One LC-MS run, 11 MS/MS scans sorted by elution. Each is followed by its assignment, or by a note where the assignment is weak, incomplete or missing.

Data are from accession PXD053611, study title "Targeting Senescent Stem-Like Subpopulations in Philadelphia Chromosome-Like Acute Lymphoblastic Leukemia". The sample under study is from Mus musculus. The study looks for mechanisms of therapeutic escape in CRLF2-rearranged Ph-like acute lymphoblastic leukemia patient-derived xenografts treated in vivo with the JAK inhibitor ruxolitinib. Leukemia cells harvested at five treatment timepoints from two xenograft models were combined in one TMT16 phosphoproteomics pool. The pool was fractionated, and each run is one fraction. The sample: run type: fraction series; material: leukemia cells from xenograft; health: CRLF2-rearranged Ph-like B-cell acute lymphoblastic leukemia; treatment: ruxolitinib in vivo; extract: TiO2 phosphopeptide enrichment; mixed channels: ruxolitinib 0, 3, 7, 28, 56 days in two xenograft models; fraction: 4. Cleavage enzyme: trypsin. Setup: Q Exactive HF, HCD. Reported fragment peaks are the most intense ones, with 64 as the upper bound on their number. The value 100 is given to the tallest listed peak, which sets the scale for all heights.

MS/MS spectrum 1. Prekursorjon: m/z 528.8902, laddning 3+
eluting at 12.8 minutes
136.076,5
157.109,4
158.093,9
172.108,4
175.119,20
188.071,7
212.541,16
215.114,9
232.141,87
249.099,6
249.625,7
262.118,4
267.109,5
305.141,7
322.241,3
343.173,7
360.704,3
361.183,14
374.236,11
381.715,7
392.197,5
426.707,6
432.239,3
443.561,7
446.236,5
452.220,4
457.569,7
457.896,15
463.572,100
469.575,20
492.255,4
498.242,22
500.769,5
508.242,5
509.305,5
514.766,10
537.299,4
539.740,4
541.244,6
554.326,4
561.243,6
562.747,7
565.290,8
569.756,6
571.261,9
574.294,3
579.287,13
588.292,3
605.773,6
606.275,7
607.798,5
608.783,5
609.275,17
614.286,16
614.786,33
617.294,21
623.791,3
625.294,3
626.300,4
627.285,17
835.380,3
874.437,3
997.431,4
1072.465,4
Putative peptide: [TMTpro]-S[Phospho]YS[Phospho]REHEGR (98%)
Formula: C53[13C]7H96N18[15N]2O26P2
Calculated monoisotopic mass: 1583.6455 Da
Mass error: +2.0 ppm
Share of listed intensity explained: 36%
Source protein: Dual specificity protein kinase CLK3 (Clk3, O35492)
Location: 25-33
Interpreted peaks: 175.119 y1 | 232.141 y2 | 361.183 y3 | 498.242 y4 | 249.625 y4++ | 627.285 y5 | 392.197 y6++ | 157.109 y1-H2O | 158.093 y1-NH3 | 215.114 y2-NH3 | 343.173 y3-H2O | 609.275 y5-H2O | 305.141 y5-H2O++ | 426.707 y7-H3PO4++ | 508.242 y8-H3PO4++ | 537.299 b2-H3PO4 | 136.076 Y immonium

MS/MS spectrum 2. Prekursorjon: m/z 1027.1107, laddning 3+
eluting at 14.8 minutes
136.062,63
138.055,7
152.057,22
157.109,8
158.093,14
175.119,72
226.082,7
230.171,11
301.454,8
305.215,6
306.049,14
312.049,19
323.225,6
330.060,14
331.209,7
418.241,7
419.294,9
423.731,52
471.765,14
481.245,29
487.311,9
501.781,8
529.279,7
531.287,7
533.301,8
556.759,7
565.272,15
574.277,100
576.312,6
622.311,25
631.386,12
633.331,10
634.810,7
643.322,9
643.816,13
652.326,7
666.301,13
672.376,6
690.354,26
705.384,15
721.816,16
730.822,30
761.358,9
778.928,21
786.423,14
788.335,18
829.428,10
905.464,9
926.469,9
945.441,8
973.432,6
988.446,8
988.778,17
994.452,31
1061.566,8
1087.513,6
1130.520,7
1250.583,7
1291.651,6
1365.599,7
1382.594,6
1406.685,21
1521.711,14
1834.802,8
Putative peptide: [TMTpro]-NNTAADTEDEES[Phospho]DGEDRGGGTSGVRR (60%) or [TMTpro]-NNTAADT[Phospho]EDEESDGEDRGGGTSGVRR (25%)
The fragments leave the site open.
Source protein: Isoform 2 of Nipped-B-like protein (Nipbl, Q6KCD5-2)
Location: 2655-2680
Interpreted peaks for the first candidate: 175.119 y1 | 487.311 y4 | 423.731 y9++ | 501.781 y10++ | 652.326 y13++ | 533.301 b2 | 705.384 b4 | 1365.599 b10 | 157.109 y1-H2O | 158.093 y1-NH3 | 829.428 y9-NH3 | 643.322 y13-H2O++ | 643.816 y13-NH3++ | 994.452 parent-H3PO4+++ | 305.215 intact tag

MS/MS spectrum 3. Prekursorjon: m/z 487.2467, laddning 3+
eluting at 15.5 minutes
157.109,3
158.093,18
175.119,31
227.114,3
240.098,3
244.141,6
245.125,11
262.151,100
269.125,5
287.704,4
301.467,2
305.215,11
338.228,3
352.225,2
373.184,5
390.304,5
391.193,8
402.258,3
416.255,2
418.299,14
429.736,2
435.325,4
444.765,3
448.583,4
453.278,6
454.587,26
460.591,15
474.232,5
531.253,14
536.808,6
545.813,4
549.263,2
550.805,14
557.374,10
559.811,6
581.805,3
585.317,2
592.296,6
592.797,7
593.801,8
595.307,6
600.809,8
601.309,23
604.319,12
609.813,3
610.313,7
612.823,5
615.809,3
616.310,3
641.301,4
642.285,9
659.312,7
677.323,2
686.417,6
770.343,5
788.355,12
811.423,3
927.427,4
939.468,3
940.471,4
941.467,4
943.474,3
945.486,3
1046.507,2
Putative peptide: [TMTpro]-LREQGT[Phospho]ESR (98%)
Formula: C50[13C]7H100N17[15N]2O23P
Calculated monoisotopic mass: 1458.7153 Da
Mass error: +2.1 ppm
Share of listed intensity explained: 60%
Source protein: Lamina-associated polypeptide 2, isoforms alpha/zeta (Tmpo, Q61033)
Location: 148-156
Interpreted peaks: 175.119 y1 | 262.151 y2 | 391.193 y3 | 418.299 b1 | 287.704 b2++ | 352.225 b3++ | 416.255 b4++ | 444.765 b5++ | 157.109 y1-H2O | 158.093 y1-NH3 | 244.141 y2-H2O | 245.125 y2-NH3 | 373.184 y3-H2O | 474.232 y4-H3PO4 | 531.253 y5-H3PO4 | 659.312 y6-H3PO4 | 788.355 y7-H3PO4 | 557.374 b2-NH3 | 686.417 b3-NH3 | 550.805 b7-H3PO4++ | 390.304 a1 | 454.587 parent-H3PO4+++ | 305.215 intact tag

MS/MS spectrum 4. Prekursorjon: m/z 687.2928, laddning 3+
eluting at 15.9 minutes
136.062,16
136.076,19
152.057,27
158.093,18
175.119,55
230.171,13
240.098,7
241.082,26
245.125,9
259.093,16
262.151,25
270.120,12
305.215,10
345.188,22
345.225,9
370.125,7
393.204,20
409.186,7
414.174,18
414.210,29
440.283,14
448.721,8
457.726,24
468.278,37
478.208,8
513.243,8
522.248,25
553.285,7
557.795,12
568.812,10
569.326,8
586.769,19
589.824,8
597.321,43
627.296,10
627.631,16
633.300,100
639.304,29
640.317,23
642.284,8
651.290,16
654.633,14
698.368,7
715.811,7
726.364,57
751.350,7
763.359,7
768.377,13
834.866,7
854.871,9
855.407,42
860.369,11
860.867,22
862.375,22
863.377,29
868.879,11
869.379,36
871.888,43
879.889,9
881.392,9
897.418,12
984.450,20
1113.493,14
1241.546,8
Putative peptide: [TMTpro]-YEEEEEQSRS[Phospho]M[Oxidation]SR (80%) or [TMTpro]-YEEEEEQS[Phospho]RSM[Oxidation]SR (20%)
The fragments leave the site open.
Interpreted peaks for the first candidate: 175.119 y1 | 262.151 y2 | 409.186 y3 | 468.278 b1 | 597.321 b2 | 726.364 b3 | 855.407 b4 | 984.450 b5 | 1113.493 b6 | 1241.546 b7 | 158.093 y1-NH3 | 245.125 y2-NH3 | 345.188 y3-CH4SO | 478.208 y4-H3PO4 | 440.283 a1 | 569.326 a2 | 698.368 a3 | 654.633 parent-H3PO4+++ | 136.076 Y immonium | 305.215 intact tag

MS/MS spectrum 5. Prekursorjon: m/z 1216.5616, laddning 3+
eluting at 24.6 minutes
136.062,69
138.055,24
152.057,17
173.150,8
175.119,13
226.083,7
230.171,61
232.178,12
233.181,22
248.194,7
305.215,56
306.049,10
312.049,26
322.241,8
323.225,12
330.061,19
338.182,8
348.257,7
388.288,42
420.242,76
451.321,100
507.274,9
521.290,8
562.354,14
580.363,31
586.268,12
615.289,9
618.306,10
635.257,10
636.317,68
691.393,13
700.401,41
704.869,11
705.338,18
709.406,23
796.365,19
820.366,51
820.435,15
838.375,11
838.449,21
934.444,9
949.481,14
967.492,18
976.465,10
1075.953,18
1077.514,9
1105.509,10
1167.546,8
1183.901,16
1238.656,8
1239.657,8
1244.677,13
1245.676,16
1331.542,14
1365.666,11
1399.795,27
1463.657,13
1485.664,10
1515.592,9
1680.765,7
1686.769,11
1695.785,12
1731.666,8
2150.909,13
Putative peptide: [TMTpro]-DTDS[Phospho]DREAGTETGGENNDK[TMTpro]EEEEK[TMTpro] (75%) or [TMTpro]-DTDSDREAGT[Phospho]ETGGENNDK[TMTpro]EEEEK[TMTpro] (15%) or [TMTpro]-DTDSDREAGTET[Phospho]GGENNDK[TMTpro]EEEEK[TMTpro] (10%)
The fragments leave the site open.
Source protein: Histone-lysine N-methyltransferase EZH2 (Ezh2, Q61188)
Location: 377-400
Interpreted peaks for the first candidate: 451.321 y1 | 580.363 y2 | 709.406 y3 | 838.449 y4 | 967.492 y5 | 1399.795 y6 | 700.401 y6++ | 1365.666 y19++ | 420.242 b1 | 521.290 b2 | 636.317 b3 | 1331.542 b9 | 562.354 y2-H2O | 691.393 y3-H2O | 820.435 y4-H2O | 949.481 y5-H2O | 618.306 b3-H2O | 705.338 b4-H3PO4 | 820.366 b5-H3PO4 | 976.465 b6-H3PO4 | 1105.509 b7-H3PO4 | 1463.657 b11-H3PO4 | 2150.909 b18-H3PO4 | 1075.953 b18-H3PO4++ | 1485.664 b22-H3PO4++ | 1183.901 parent-H3PO4+++ | 305.215 intact tag

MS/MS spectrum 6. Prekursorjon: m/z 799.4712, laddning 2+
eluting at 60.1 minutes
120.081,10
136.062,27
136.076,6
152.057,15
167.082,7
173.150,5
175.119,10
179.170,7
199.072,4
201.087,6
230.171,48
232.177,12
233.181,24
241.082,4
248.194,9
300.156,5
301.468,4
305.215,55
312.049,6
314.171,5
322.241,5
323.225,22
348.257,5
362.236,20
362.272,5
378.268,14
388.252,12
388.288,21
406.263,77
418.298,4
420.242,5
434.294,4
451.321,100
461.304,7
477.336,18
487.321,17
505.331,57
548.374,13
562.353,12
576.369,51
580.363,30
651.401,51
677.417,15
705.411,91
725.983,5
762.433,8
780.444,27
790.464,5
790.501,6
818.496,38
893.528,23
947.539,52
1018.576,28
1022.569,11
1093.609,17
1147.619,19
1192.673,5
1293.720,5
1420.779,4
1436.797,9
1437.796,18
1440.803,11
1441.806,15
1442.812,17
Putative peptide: [TMTpro]-TVAELEAEK[TMTpro] (99%)
Formula: C58[13C]14H122N12[15N]4O23
Calculated monoisotopic mass: 1596.9220 Da
Mass error: +3.7 ppm
Share of listed intensity explained: 69%
Source protein: NAD(P) transhydrogenase, mitochondrial (Nnt, Q61941)
Location: 454-462
Interpreted peaks: 451.321 y1 | 580.363 y2 | 651.401 y3 | 780.444 y4 | 893.528 y5 | 1022.569 y6 | 1093.609 y7 | 1192.673 y8 | 406.263 b1 | 505.331 b2 | 576.369 b3 | 705.411 b4 | 818.496 b5 | 947.539 b6 | 1018.576 b7 | 1147.619 b8 | 434.294 y1-NH3 | 562.353 y2-H2O | 762.433 y4-H2O | 487.321 b2-H2O | 378.268 a1 | 477.336 a2 | 548.374 a3 | 677.417 a4 | 790.501 a5 | 790.464 parent-H2O++ | 201.087 AE internal | 300.156 VAE internal | 314.171 AEL internal | 305.215 intact tag

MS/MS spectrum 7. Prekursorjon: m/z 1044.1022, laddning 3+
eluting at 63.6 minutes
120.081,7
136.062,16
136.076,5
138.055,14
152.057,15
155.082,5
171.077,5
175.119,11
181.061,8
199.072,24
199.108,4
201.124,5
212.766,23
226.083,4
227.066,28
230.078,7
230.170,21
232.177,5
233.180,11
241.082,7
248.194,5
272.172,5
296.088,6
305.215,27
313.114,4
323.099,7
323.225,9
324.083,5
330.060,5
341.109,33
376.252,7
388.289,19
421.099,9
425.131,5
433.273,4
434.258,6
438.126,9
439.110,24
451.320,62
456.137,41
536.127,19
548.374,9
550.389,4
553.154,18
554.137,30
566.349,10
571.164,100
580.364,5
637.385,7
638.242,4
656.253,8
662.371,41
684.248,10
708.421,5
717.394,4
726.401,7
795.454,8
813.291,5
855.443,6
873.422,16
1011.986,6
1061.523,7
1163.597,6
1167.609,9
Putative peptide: [Acetyl]-S[Phospho]DNDDIEVES[Phospho]DEEQPRFQSAADK[TMTpro] (99%)
Formula: C116[13C]7H191N31[15N]2O58P2
Calculated monoisotopic mass: 3129.2662 Da
Mass error: +5.9 ppm
Share of listed intensity explained: 49%
Source protein: Protein max (Max, P28574)
Location: 2-24
Interpreted peaks: 451.320 y1 | 566.349 y2 | 637.385 y3 | 708.421 y4 | 795.454 y5 | 662.371 y9++ | 726.401 y10++ | 855.443 y12++ | 717.394 y10-H2O++ | 1011.986 y15-H3PO4++ | 1061.523 y16-H3PO4++ | 227.066 b2-H3PO4 | 341.109 b3-H3PO4 | 456.137 b4-H3PO4 | 571.164 b5-H3PO4 | 684.248 b6-H3PO4 | 813.291 b7-H3PO4 | 230.078 DN internal | 120.081 F immonium | 305.215 intact tag

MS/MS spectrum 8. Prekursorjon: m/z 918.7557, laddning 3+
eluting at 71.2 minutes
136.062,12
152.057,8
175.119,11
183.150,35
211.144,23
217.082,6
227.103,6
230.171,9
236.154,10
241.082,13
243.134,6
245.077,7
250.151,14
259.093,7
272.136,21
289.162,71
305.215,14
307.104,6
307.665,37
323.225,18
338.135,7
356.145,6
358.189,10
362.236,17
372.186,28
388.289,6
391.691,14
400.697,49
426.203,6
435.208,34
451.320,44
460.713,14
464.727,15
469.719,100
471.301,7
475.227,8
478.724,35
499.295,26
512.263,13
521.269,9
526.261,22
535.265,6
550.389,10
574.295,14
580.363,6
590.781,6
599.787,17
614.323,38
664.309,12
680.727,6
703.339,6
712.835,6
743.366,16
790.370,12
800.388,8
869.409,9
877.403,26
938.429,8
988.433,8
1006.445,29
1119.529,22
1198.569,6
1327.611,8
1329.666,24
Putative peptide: [TMTpro]-GHDEGS[Phospho]SLEEPLIESSEVADNR (90%) or [TMTpro]-GHDEGSS[Phospho]LEEPLIESSEVADNR (10%)
The fragments leave the site open.
Formula: C104[13C]7H178N29[15N]2O48P
Calculated monoisotopic mass: 2753.2354 Da
Mass error: +3.6 ppm
Share of listed intensity explained: 69%
Source protein: Zinc finger protein Helios (Ikzf2, P81183)
Location: 73-94
Interpreted peaks for the first candidate: 175.119 y1 | 289.162 y2 | 475.227 y4 | 574.295 y5 | 703.339 y6 | 790.370 y7 | 877.403 y8 | 1006.445 y9 | 1119.529 y10 | 1329.666 y12 | 362.236 b1 | 499.295 b2 | 250.151 b2++ | 614.323 b3 | 307.665 b3++ | 743.366 b4 | 372.186 b4++ | 800.388 b5 | 400.697 b5++ | 272.136 y2-NH3 | 988.433 y9-H2O | 391.691 b5-H2O++ | 869.409 b6-H3PO4 | 435.208 b6-H3PO4++ | 478.724 b7-H3PO4++ | 535.265 b8-H3PO4++ | 1198.569 b9-H3PO4 | 599.787 b9-H3PO4++ | 1327.611 b10-H3PO4 | 664.309 b10-H3PO4++ | 712.835 b11-H3PO4++ | 471.301 a2 | 183.150 PL-CO internal | 211.144 PL internal | 217.082 ES internal | 227.103 EP internal | 241.082 EE-H2O internal | 243.134 LE internal | 245.077 DE internal | 259.093 EE internal | 338.135 EEP-H2O internal | 356.145 EEP internal | 305.215 intact tag

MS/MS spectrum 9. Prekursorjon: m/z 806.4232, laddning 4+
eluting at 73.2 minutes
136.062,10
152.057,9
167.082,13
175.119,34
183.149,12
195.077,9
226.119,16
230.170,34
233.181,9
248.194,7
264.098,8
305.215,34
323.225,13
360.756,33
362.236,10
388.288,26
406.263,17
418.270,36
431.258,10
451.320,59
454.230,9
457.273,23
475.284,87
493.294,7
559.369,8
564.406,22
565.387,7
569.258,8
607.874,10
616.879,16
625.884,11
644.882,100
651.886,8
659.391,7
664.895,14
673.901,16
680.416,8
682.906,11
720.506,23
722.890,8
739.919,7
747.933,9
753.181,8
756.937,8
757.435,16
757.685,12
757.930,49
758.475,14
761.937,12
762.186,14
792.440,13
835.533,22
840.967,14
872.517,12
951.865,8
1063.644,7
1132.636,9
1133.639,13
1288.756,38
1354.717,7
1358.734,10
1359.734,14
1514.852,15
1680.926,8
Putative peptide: [TMTpro]-TS[Phospho]PLK[TMTpro]DNPS[Phospho]PEPQLDDIK[TMTpro]R (99%)
Formula: C116[13C]21H229N29[15N]6O48P2
Calculated monoisotopic mass: 3221.6556 Da
Mass error: +2.5 ppm
Share of listed intensity explained: 56%
Source protein: ELL-associated factor 1 (Eaf1, Q9D4C5)
Location: 157-175
Interpreted peaks: 175.119 y1 | 720.506 y3 | 360.756 y3++ | 835.533 y4 | 418.270 y4++ | 1063.644 y6 | 1288.756 y8 | 644.882 y8++ | 1514.852 y10 | 757.930 y10++ | 406.263 b1 | 722.890 b7++ | 792.440 y11-H3PO4++ | 1680.926 y12-H3PO4 | 840.967 y12-H3PO4++ | 475.284 b2-H3PO4 | 559.369 b5-H3PO4++ | 616.879 b6-H3PO4++ | 673.901 b7-H3PO4++ | 226.119 PQ internal | 454.230 PQLD internal | 569.258 PQLDD internal | 758.475 PLK[TMTpro]D internal | 872.517 PLK[TMTpro]DN internal | 305.215 intact tag

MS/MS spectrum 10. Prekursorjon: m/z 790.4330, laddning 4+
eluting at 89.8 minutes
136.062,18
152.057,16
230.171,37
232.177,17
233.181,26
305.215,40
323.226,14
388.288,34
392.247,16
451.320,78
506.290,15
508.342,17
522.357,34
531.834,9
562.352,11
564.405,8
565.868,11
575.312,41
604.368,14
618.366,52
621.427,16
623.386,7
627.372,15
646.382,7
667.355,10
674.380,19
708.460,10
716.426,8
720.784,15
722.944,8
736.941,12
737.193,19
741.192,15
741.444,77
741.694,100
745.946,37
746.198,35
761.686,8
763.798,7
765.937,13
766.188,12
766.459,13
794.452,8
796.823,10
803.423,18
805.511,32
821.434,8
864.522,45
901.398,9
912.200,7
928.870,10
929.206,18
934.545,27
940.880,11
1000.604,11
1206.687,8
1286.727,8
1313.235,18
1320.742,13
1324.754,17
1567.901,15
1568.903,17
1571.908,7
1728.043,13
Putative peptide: [TMTpro]-SNS[Phospho]VEK[TMTpro]PVSSLLS[Phospho]RTPSVAK[TMTpro] (45%) or [TMTpro]-SNS[Phospho]VEK[TMTpro]PVSS[Phospho]LLSRTPSVAK[TMTpro] (35%) or [TMTpro]-SNS[Phospho]VEK[TMTpro]PVSSLLSRT[Phospho]PSVAK[TMTpro] (10%)
The fragments leave the site open.
Source protein: Ena/VASP-like protein (Evl, P70429)
Location: 327-346
Interpreted peaks for the first candidate: 451.320 y1 | 522.357 y2 | 621.427 y3 | 708.460 y4 | 805.511 y5 | 531.834 y7++ | 392.247 b1 | 506.290 b2 | 901.398 b5 | 667.355 b6++ | 722.944 y11-H3PO4++ | 766.459 y12-H3PO4++ | 1728.043 y14-H3PO4 | 864.522 y14-H3PO4++ | 575.312 b3-H3PO4 | 674.380 b4-H3PO4 | 803.423 b5-H3PO4 | 618.366 b6-H3PO4++ | 716.426 b8-H3PO4++ | 765.937 parent-H3PO4++++ | 305.215 intact tag | 766.188 parent-H3PO4++++ M+1

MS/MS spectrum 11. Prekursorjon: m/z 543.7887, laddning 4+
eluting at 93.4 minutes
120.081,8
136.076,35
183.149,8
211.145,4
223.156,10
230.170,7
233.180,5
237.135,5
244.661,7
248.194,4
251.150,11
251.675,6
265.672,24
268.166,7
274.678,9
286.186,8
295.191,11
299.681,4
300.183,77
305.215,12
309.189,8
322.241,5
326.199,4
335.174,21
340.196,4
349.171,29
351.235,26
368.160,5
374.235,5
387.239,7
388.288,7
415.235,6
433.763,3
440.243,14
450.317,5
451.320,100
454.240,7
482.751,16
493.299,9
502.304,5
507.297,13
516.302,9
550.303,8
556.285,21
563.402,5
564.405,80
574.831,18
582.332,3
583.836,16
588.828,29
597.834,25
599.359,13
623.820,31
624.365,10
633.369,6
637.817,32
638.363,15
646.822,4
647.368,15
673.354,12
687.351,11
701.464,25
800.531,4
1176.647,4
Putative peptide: [TMTpro]-S[Phospho]RS[Phospho]PLGFYVHLK[TMTpro] (99%)
Formula: C82[13C]14H154N20[15N]4O28P2
Calculated monoisotopic mass: 2171.1191 Da
Mass error: +3.0 ppm
Share of listed intensity explained: 51%
Interpreted peaks: 451.320 y1 | 564.405 y2 | 701.464 y3 | 351.235 y3++ | 800.531 y4 | 265.672 b2-H3PO4++ | 349.171 b3-H3PO4++ | 454.240 b5-H3PO4++ | 482.751 b6-H3PO4++ | 556.285 b7-H3PO4++ | 637.817 b8-H3PO4++ | 687.351 b9-H3PO4++ | 183.149 PL-CO internal | 211.145 PL internal | 223.156 HL-CO internal | 237.135 VH internal | 251.150 HL internal | 268.166 PLG internal | 368.160 GFY internal | 415.235 PLGF internal | 120.081 F immonium | 136.076 Y immonium | 305.215 intact tag